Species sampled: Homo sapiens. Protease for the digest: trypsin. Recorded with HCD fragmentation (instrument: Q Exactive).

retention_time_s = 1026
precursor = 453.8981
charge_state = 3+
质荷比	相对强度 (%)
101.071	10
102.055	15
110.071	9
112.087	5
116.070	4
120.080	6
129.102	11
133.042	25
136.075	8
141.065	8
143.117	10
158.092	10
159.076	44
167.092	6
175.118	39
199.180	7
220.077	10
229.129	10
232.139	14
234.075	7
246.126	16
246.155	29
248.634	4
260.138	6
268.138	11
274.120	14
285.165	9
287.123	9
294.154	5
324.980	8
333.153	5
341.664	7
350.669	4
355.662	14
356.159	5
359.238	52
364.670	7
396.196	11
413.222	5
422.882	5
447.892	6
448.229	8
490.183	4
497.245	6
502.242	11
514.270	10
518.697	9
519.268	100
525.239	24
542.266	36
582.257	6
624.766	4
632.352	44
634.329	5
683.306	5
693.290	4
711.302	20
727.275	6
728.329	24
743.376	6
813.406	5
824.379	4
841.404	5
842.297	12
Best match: QRQEE(+57.02)LC(+57.02)LAR (confidence 0.85)
Modifications: carbamidomethylation on E5 and carbamidomethylation on C7
Explained intensity: 68%
Bond coverage: 8 of 9
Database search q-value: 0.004
Protein match: Retinol-binding protein 4 (RBP4, P02753)
Taxon: Homo sapiens
Assigned peaks:
- 101.071: a1
- 102.055: imm. E
- 112.087: imm. R-NH3
- 133.042: imm. C(cam)
- 158.092: y1-NH3
- 175.118: y1
- 229.129: y2-NH3
- 246.126: internal LC(+57.02)-CO
- 246.155: y2
- 260.138: y4^2
- 268.138: b2-NH3
- 274.120: internal LC(+57.02)
- 285.165: b2
- 355.662: b5-H2O^2
- 359.238: y3
- 364.670: b5^2
- 396.196: b3-NH3
- 413.222: b3
- 447.892: prec-H2O^3
- 448.229: prec-H2O^3 13C
- 502.242: y4-NH3
- 514.270: a4
- 519.268: y4
- 525.239: b4-NH3
- 542.266: b4
- 632.352: y5
- 711.302: b5-NH3
- 728.329: b5
- 824.379: b6-NH3
- 841.404: b6